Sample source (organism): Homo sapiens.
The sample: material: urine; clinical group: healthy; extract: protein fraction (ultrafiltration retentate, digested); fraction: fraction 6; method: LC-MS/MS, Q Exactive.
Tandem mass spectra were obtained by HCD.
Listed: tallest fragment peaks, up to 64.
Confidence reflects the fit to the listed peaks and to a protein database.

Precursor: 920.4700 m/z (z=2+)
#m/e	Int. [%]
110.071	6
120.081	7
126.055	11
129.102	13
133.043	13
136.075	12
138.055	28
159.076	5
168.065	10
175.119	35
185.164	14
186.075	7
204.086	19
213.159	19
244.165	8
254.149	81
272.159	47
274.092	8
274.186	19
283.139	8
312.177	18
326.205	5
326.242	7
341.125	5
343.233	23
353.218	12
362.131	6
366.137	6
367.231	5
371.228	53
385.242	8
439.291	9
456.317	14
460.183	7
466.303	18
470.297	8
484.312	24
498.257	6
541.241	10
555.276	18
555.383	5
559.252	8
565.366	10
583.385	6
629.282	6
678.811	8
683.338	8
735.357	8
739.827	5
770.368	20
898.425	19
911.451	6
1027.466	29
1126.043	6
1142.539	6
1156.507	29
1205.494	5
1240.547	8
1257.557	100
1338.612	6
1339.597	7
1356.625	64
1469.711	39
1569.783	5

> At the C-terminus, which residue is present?
The residue is arginine (R).

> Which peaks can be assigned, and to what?
175.119 (y1 +R) | 312.177 (y2 +H) | 498.257 (y3 +W) | 555.276 (y4 +G) | 683.338 (y5 +Q) | 770.368 (y6 +S) | 898.425 (y7 +Q) | 1027.466 (y8 +E) | 1156.507 (y9 +E) | 1257.557 (y10 +T) | 629.282 (y10^2) | 1356.625 (y11 +V) | 678.811 (y11^2) | 1469.711 (y12 +L) | 735.357 (y12^2) | 159.076 (b2 +GT) | 272.159 (b3 +L) | 371.228 (b4 +V) | 484.312 (b5 +L) | 583.385 (b6 +V) | 1338.612 (y11-H2O) | 1339.597 (y11-NH3) | 254.149 (b3-H2O) | 353.218 (b4-H2O) | 466.303 (b5-H2O) | 565.366 (b6-H2O) | 244.165 (a3) | 343.233 (a4) | 456.317 (a5) | 555.383 (a6) | 185.164 (internal-LV-CO) | 213.159 (internal-LV) | 326.242 (internal-LVL) | 110.071 (immonium H)

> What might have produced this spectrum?
GTLVLVTEEQSQGWHR (0.99)